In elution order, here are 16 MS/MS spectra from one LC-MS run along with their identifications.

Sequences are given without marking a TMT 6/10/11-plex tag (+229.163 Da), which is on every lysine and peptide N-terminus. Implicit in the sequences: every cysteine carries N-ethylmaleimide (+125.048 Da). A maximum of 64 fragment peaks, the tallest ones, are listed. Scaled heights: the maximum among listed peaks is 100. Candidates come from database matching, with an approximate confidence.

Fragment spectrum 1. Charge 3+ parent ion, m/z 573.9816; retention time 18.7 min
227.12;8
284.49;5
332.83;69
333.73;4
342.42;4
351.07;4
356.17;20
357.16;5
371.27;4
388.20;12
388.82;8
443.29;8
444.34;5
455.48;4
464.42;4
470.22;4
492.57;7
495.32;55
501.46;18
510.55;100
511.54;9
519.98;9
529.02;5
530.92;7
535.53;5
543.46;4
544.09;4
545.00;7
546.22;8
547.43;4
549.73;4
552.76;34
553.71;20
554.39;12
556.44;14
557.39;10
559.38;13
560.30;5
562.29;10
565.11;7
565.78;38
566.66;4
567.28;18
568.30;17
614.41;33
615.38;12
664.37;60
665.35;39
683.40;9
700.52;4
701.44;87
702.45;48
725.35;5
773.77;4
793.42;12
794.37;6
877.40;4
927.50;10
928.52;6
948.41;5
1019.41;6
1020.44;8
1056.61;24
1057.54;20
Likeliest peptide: SALLSPEEPPASHR (99%)
Error: +4.4 ppm | Measured neutral mass: 1718.923 Da | Order not fixed by the main ion series: S1-A2, P6-E7, A11-R14
Annotation: y9++ at 510.55, b5 at 701.44, y6++ at 332.83, y6 at 664.37, b4 at 614.41, b8 at 1056.61, b8 M+1 at 1057.54, b3 or y9-H2O++ at 501.46, y5 at 567.28, b2 at 388.20, b4 M+1 at 615.38, y7 at 793.42, b7 at 927.50, b8-H2O++ at 519.98, b5-H2O at 683.40, y7 M+1 at 794.37, y9 at 1019.41, b7 M+1 at 928.52, b7++ at 464.42, y4 at 470.22

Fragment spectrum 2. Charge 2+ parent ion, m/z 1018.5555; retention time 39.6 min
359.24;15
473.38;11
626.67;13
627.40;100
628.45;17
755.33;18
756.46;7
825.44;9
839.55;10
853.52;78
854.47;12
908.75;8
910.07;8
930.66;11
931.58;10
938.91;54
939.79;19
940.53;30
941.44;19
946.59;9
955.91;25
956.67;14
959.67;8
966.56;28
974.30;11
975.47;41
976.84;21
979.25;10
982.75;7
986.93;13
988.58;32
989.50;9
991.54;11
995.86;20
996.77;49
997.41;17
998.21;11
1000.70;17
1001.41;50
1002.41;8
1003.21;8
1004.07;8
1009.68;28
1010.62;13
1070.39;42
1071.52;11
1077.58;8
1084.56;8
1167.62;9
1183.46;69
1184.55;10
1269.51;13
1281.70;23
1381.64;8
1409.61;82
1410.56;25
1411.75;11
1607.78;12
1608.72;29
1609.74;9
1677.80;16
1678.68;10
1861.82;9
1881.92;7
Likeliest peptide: EPLGEGEELPEPGPK (99%)
Error: +4.2 ppm | Measured neutral mass: 2035.096 Da | Order not fixed by the main ion series: P2-E5, G6-E8, P10-E11, P12-G13, P14-K15
Annotation: y4 at 627.40, b11 at 1409.61, y6 at 853.52, b9 at 1183.46, b8 at 1070.39, parent-H2O++ at 1009.68, y7 at 966.56, y10 at 1281.70, b5 at 755.33, y4 M+1 at 628.45, y14 at 1677.80, b1 at 359.24, y6 M+1 at 854.47, b8 M+1 at 1071.52, y2 at 473.38, y14++ at 839.55, b9 M+1 at 1184.55, y14 M+1 at 1678.68, y8-H2O at 1077.58, a11 at 1381.64

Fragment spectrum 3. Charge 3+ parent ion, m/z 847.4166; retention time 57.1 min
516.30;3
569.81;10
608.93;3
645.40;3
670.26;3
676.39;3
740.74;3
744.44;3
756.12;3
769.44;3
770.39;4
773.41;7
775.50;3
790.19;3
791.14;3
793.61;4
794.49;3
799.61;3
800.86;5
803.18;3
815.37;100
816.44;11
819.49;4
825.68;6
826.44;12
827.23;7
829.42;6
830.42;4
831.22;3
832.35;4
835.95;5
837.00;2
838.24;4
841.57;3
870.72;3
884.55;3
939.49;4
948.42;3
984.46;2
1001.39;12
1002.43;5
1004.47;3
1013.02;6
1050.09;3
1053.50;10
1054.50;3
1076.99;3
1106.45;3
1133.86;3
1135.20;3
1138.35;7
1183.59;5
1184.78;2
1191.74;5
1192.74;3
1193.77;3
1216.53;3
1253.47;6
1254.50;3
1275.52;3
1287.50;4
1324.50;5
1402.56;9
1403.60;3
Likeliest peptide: VICVGLNYADHCQEQNVR (99%)
Error: +5.1 ppm | Measured neutral mass: 2539.228 Da | Order not fixed by the main ion series: N16-V17
Annotation: y7 at 1001.39, b5 at 826.44, y8++ at 569.81, b7 at 1053.50, b10 at 1402.56, y8 at 1138.35, y6 at 773.41, y9 at 1253.47, b14++ at 1013.02, b17++ at 1183.59, y7 M+1 at 1002.43, y10 at 1324.50, b6 at 939.49, b11++ at 770.39, b15++ at 1076.99, y17++ at 1106.45, b3 at 670.26, y16++ at 1050.09, y4 at 516.30, b10 M+1 at 1403.60, b4 at 769.44, b8 at 1216.53, b13++ at 948.42, b7 M+1 at 1054.50, y9 M+1 at 1254.50, y5 at 645.40, y11++ at 744.44

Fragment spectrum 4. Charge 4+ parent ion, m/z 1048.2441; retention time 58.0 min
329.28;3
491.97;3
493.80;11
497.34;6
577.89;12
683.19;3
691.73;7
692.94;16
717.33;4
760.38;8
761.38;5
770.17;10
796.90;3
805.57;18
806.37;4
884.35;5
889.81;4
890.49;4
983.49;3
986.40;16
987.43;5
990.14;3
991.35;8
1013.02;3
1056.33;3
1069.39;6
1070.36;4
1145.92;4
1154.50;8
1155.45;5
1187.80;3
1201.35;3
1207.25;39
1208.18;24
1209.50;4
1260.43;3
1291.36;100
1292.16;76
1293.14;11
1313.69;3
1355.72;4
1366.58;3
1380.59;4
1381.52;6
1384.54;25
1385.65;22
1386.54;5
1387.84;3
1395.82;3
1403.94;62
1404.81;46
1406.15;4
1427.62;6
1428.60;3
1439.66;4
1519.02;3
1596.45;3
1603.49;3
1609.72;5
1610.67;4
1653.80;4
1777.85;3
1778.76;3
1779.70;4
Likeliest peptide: VPAPESTASDEAPGAPAPPEPPESCAPEPAPEGPSQSER (90%)
Error: +4.8 ppm | Measured neutral mass: 4188.947 Da | Order not fixed by the main ion series: P2-A3, P4-S9, D10-E11, P13-G14, P16-A17, P18-A26, P27-E28, P29-A30, P31-E32, G33-R39
Annotation: y24++ at 1291.36, y27++ at 1403.94, y22++ at 1207.25, b12 at 1384.54, b12 M+1 at 1385.65, b15++ at 805.57, b12++ at 692.94, y9 at 986.40, y11++ at 577.89, y9++ at 493.80, b14++ at 770.17, y7 at 760.38, y11 at 1154.50, b9 at 1069.39, b3 at 497.34, y9 M+1 at 987.43, y11 M+1 at 1155.45, y7 M+1 at 761.38, b15 at 1609.72, b15 M+1 at 1610.67, b9 M+1 at 1070.36, y13 at 1380.59, b17 at 1777.85, b1 at 329.28, b17 M+1 at 1778.76, b11 at 1313.69, b12-H2O at 1366.58

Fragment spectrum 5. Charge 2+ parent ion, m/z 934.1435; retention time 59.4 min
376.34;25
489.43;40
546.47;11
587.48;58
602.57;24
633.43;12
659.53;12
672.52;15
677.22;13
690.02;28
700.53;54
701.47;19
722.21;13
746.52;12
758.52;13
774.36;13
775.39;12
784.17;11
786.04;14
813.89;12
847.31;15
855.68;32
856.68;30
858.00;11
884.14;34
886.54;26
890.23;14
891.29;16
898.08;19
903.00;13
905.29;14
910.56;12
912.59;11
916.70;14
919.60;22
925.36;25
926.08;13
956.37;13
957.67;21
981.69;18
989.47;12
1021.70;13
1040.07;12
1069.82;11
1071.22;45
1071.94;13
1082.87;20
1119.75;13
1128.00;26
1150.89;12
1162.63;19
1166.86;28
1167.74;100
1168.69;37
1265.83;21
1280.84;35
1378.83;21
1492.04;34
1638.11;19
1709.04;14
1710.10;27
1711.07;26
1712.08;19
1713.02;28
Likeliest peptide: KLPLAGQVLLK (99%)
Error: +4.6 ppm | Measured neutral mass: 1866.272 Da | Order not fixed by the main ion series: P3-L4, G6-Q7
Annotation: y9 at 1167.74, b1 at 587.48, b2 at 700.53, y2 at 489.43, y9 M+1 at 1168.69, y10 at 1280.84, b10 at 1492.04, b9++ at 690.02, b7 at 1166.86, y6 at 886.54, parent-H2O++ at 925.36, y1 at 376.34, y3 at 602.57, y7 at 957.67, b9 at 1378.83, b8 at 1265.83, b5 at 981.69, a2 at 672.52, b6-NH3 at 1021.70, b8++ at 633.43, b10++ at 746.52, b4 at 910.56

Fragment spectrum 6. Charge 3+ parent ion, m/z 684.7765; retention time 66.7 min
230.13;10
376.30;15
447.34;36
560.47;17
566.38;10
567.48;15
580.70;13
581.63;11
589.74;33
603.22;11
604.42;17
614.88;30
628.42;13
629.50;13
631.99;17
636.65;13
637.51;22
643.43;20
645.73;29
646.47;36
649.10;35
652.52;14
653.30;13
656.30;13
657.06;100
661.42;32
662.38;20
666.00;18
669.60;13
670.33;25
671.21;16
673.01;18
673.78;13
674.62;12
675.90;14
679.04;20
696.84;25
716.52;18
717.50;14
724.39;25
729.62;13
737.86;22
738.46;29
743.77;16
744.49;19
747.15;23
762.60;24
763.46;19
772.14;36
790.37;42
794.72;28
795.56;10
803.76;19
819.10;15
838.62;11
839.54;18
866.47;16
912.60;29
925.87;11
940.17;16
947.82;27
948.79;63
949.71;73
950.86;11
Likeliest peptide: YKGVLGTITTLAK (99%)
Error: +5.5 ppm | Measured neutral mass: 2051.308 Da | Order not fixed by the main ion series: Y1-T7
Annotation: y2 at 447.34, b7++ at 589.74, y4 at 661.42, y5 at 762.60, b10++ at 747.15, parent-H2O+++ at 679.04, b11++ at 803.76, y5-H2O at 744.49, y3 at 560.47, y1 at 376.30

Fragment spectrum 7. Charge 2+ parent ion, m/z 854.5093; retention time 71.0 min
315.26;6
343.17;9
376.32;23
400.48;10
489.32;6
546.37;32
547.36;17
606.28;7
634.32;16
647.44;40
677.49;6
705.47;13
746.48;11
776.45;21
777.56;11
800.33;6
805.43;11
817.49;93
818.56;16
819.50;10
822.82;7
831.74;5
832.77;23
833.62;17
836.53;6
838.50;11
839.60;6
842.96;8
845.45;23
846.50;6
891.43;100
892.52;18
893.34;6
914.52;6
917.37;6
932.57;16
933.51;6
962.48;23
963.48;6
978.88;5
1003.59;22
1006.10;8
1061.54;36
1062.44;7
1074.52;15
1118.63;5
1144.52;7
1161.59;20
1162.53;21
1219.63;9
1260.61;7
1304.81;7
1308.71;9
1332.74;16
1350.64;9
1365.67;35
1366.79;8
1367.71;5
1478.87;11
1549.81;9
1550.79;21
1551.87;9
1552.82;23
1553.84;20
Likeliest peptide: IGFSAADAVTGLK (99%)
Error: +4.0 ppm | Measured neutral mass: 1707.004 Da | Order not fixed by the main ion series: none
Annotation: b7 at 891.43, y6 at 817.49, y4 at 647.44, b9 at 1061.54, y12 at 1365.67, y3 at 546.37, b8 at 962.48, y1 at 376.32, parent-H2O++ at 845.45, y8 at 1003.59, b10 at 1162.53, b6 at 776.45, y10 at 1161.59, b7 M+1 at 892.52, y7 at 932.57, b12 at 1332.74, y6 M+1 at 818.56, b4 at 634.32, y9 at 1074.52, b5 at 705.47, y5 at 746.48, b6 M+1 at 777.56, b1 at 343.17, b11 at 1219.63, y11 at 1308.71, y12 M+1 at 1366.79, a4 at 606.28, b9 M+1 at 1062.44, y2 at 489.32, a5 at 677.49, y7-H2O at 914.52, b8 M+1 at 963.48, y7 M+1 at 933.51, a1 at 315.26

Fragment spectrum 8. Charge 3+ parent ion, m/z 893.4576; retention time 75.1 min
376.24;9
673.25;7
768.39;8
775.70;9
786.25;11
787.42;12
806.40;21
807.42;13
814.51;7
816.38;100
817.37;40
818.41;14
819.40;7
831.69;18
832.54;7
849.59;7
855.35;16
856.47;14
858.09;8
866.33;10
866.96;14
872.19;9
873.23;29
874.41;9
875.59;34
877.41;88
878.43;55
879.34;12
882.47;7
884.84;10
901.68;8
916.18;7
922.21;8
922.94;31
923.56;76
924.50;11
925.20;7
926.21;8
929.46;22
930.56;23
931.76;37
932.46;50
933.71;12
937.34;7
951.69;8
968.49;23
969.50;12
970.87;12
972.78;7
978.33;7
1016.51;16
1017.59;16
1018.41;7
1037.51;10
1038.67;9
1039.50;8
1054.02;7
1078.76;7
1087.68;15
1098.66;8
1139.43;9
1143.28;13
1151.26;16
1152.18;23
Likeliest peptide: GGDYALAPGSQTSDLSLPDCK (90%)
Error: +7.4 ppm | Measured neutral mass: 2677.351 Da | Order not fixed by the main ion series: G1-L6, P8-L15, P18-C20
Annotation: y4 at 816.38, b7 at 877.41, b7 M+1 at 878.43, b17++ at 932.46, y4 M+1 at 817.37, b16++ at 875.59, b17-H2O++ at 922.94, b20++ at 1152.18, y5 at 929.46, b6 at 806.40, y6 at 1016.51, b6 M+1 at 807.42, y1 at 376.24, y14++ at 901.68

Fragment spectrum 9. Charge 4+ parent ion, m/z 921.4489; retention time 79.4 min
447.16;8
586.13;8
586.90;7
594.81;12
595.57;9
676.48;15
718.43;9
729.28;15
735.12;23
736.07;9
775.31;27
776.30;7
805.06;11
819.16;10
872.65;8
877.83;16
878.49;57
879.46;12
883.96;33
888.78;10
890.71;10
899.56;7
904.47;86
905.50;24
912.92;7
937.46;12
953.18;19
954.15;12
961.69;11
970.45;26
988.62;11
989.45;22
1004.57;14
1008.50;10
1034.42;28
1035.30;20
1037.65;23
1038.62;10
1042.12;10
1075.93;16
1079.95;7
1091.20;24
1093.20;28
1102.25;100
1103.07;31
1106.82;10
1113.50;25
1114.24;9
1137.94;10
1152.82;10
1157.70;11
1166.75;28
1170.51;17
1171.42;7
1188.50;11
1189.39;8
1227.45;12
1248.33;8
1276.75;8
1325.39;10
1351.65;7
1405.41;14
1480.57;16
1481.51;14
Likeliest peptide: CFSIDNPGYEPEVVAVHPGGDTVAVGGTDGNVR (90%)
Error: +2.5 ppm | Measured neutral mass: 3681.766 Da | Order not fixed by the main ion series: F2-N6, P11-E12, V13-V16, P18-A24, G27-R33
Annotation: y23++ at 1102.25, y27+++ at 883.96, b6 at 1034.42, y24++ at 1166.75, y8 at 775.31, b7-H2O at 1113.50, y23+++ at 735.12, y21++ at 989.45, b6 M+1 at 1035.30, b8-H2O at 1170.51, b10 at 1480.57, y32+++ at 1075.93, b24++ at 1405.41, b10 M+1 at 1481.51, b8 at 1188.50, y17++ at 805.06, y27++ at 1325.39, b17++ at 1106.82, y7 at 718.43, y25++ at 1248.33, y26++ at 1276.75, b8 M+1 at 1189.39, b9 at 1351.65, y8 M+1 at 776.30

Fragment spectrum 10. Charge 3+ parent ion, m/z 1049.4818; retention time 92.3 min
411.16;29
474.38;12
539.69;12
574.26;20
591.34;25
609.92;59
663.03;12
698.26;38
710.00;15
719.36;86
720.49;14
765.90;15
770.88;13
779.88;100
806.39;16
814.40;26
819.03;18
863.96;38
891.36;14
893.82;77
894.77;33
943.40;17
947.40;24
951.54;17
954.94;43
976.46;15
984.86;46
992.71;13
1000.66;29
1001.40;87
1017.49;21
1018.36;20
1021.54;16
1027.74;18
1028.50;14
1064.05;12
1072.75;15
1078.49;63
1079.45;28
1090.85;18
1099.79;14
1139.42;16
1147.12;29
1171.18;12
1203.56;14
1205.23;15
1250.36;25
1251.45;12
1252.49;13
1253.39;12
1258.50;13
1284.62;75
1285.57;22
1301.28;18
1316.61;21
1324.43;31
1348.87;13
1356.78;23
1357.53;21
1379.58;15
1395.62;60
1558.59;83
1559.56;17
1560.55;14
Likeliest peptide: EAQNTCAMLTTFNEVDMSNIQEM(ox)R (90%)
Error: +6.6 ppm | Measured neutral mass: 3145.424 Da | Order not fixed by the main ion series: E1-C6, A7-M8, T10-E14, D16-S18, N19-I20, E22-R24
Annotation: b6 at 1001.40, b20++ at 1284.62, b14++ at 954.94, b9 at 1316.61, y6 at 806.39, y9 at 1139.42, b8 at 1203.56, b21++ at 1348.87, b18++ at 1171.18

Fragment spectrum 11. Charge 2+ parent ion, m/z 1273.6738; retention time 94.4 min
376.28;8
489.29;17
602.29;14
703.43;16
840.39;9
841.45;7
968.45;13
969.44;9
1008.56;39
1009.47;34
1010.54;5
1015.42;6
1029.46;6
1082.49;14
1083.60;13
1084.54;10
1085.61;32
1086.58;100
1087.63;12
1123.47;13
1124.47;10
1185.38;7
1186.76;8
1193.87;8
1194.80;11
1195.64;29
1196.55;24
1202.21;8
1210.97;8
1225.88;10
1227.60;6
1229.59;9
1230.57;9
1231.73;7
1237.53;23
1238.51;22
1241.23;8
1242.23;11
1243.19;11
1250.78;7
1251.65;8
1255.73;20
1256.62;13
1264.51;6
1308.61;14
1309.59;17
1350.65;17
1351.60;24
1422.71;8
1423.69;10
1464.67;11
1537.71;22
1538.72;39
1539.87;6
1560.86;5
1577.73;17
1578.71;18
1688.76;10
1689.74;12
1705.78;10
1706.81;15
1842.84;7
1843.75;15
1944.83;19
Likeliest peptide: GAMITHQNIINDCSGFIK picked at isotope +1 (90%)
Measured neutral mass: 2545.333 Da (M+1 peak) | Order not fixed by the main ion series: G1-I4, C13-I17
Annotation: y6 at 1008.56, b17++ or y16-H2O++ at 1085.61, b9 at 1195.64, b9 M+1 at 1196.55, y8 at 1237.53, b12 at 1537.71, y8 M+1 at 1238.51, y11 M+1 at 1578.71, y9 at 1350.65, y2 or b3 at 489.29, y11 at 1577.73, b5 at 703.43, b8 at 1082.49, b4 at 602.29, b10 at 1308.61, b7 at 968.45, y7 at 1123.47, y12-NH3 M+1 at 1689.74, y7 M+1 at 1124.47, y12-NH3 at 1688.76, y12 at 1705.78, b7 M+1 at 969.44, b6 at 840.39, y1 at 376.28, b11 at 1422.71, y13 at 1842.84, y11-NH3 at 1560.86

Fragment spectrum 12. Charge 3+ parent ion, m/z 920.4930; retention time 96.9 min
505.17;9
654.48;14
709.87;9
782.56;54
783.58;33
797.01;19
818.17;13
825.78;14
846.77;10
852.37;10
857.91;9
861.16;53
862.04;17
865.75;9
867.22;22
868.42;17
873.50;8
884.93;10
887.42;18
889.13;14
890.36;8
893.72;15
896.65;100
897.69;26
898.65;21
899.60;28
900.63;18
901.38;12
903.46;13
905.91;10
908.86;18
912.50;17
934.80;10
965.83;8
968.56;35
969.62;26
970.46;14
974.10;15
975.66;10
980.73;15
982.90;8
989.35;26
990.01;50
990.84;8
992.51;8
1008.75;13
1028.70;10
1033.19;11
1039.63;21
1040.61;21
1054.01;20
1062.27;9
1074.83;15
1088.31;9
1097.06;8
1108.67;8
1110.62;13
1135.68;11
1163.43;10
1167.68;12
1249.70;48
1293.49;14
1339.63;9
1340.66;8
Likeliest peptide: QIEGHTICALGDGAAWPVQGLIR (90%)
Error: +5.2 ppm | Measured neutral mass: 2758.457 Da | Order not fixed by the main ion series: Q1-I7, C8-A9, G11-D12, P17-I22
Annotation: b15++ at 896.65, y7 at 782.56, b14++ at 861.16, y8 at 968.56, y7 M+1 at 783.58, y8 M+1 at 969.62, y9 at 1039.63, b12++ at 797.01, b13++ at 825.78, b9++ at 654.48, b22++ at 1293.49, b7 at 1008.75, y10 at 1110.62, y11 at 1167.68, y13 at 1339.63, y13 M+1 at 1340.66

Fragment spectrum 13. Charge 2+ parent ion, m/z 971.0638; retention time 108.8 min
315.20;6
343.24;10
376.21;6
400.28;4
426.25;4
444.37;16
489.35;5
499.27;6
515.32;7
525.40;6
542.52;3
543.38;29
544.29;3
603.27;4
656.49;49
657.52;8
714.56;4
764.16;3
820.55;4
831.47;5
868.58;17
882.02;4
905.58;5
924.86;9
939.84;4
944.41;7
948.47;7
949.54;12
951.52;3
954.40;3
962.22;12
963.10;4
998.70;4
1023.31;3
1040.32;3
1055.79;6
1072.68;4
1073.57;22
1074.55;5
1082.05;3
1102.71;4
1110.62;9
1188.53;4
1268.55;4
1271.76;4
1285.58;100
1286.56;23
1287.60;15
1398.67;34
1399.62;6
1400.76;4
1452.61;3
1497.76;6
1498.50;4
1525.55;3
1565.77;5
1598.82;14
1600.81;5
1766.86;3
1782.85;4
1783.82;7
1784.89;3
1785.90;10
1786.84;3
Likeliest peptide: LTVLPDELCNLK (99%)
Error: +3.7 ppm | Measured neutral mass: 1940.113 Da | Order not fixed by the main ion series: none
Annotation: y8 at 1285.58, b4 at 656.49, y9 at 1398.67, b3 at 543.38, y8 M+1 at 1286.56, y6 at 1073.57, b6 at 868.58, b2 at 444.37, y11 at 1598.82, parent-H2O++ at 962.22, b1 at 343.24, b8 at 1110.62, b4 M+1 at 657.52, a3 at 515.32, y5 at 944.41, y9 M+1 at 1399.62, y10 at 1497.76, a1 at 315.20, b3-H2O at 525.40, y1 at 376.21, y6 M+1 at 1074.55, y4 at 831.47, b11 at 1565.77, y2 at 489.35, b2-H2O at 426.25, y3 at 603.27, y7 at 1188.53, y8-NH3 at 1268.55, b10 at 1452.61, b3 M+1 at 544.29

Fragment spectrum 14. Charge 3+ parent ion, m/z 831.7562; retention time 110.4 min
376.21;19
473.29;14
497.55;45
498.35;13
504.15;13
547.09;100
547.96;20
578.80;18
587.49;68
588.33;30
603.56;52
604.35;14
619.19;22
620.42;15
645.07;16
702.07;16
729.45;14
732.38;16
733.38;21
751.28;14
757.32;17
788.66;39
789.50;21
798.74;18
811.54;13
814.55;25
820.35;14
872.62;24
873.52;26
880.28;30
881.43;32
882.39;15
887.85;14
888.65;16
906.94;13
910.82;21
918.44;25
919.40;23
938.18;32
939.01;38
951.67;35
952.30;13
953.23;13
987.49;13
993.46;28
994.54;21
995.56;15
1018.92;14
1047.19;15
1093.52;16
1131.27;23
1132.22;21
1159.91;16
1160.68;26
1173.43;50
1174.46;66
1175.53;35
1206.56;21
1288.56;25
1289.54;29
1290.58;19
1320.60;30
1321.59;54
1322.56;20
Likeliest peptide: EASFSELVLDPGTSVIDTCR (90%)
Error: +6.4 ppm | Measured neutral mass: 2492.247 Da | Order not fixed by the main ion series: E1-S5, V8-L9, P11-T13, S14-V15, T18-C19
Annotation: y10++ at 587.49, y10 at 1173.43, b13++ at 788.66, b16++ at 938.18, b15++ at 881.43, b10 at 1320.60, b6 at 880.28, b7 at 993.46, y7 at 918.44, y11 at 1288.56, y4 at 619.19, b7 M+1 at 994.54, b5-H2O at 733.38, y11++ at 645.07, b19++ at 1159.91, y5 at 732.38, b5 at 751.28, y3 at 504.15

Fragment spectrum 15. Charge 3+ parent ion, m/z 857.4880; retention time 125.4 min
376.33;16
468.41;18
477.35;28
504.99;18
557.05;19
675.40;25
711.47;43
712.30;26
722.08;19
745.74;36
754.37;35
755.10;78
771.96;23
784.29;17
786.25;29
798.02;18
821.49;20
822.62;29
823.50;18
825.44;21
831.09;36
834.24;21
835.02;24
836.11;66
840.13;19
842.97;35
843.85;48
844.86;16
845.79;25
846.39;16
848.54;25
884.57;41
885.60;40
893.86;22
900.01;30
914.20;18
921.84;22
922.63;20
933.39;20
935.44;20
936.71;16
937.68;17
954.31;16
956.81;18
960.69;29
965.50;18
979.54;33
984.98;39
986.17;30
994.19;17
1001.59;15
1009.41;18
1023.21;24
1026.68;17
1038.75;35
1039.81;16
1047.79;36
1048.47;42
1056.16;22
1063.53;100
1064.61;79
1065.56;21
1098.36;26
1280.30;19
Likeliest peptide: GFLFQLQPGSIQNSISFTK (90%)
Error: +4.3 ppm | Measured neutral mass: 2569.442 Da | Order not fixed by the main ion series: G1-Q5, P8-I15, S16-F17
Annotation: b7 at 1063.53, b7 M+1 at 1064.61, y4 at 711.47, b17++ at 1047.79, y12++ at 754.37, b17-H2O++ at 1038.75, b5 at 822.62, y2 at 477.35, y4 M+1 at 712.30, b18++ at 1098.36, b6 at 935.44, b13-H2O++ at 821.49, b5 M+1 at 823.50, y1 at 376.33

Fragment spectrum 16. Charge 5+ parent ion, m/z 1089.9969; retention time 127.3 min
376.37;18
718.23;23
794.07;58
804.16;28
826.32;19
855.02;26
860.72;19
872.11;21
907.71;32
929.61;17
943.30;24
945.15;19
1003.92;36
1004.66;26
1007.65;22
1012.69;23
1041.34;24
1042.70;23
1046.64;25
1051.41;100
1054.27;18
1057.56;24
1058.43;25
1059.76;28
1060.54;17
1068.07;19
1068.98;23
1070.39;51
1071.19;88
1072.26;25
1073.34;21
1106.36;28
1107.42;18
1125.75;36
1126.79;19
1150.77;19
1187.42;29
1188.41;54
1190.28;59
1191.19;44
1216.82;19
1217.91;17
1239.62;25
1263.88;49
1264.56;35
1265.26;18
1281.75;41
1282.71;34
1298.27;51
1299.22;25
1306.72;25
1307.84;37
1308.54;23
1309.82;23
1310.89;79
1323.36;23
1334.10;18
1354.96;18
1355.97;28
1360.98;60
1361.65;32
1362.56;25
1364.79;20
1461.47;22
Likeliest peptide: MFILDKVEGDTCSLNEFSITGSTYAPIGEVQKDDKPVK (90%)
Error: +6.7 ppm | Measured neutral mass: 5444.948 Da | Order not fixed by the main ion series: M1-E8, G9-D10, T11-N15, S18-I19, T20-G21, S22-Y24, A25-D34, K35-V37
Annotation: y19++ at 1360.98, b16++ at 1190.28, b17++ at 1263.88, y17++ at 1281.75, b15++ at 1125.75, y19+++ at 907.71, y14++ at 1106.36, b10++ at 804.16, b8++ at 718.23, y1 at 376.37, y4 at 929.61

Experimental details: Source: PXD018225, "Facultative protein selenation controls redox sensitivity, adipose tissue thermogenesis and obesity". The analysed material came from Mus musculus. Protease: trypsin. Mass spectrometer LTQ Orbitrap Velos, fragmentation CID. MS2 resolution: low (0.5 m/z tolerance).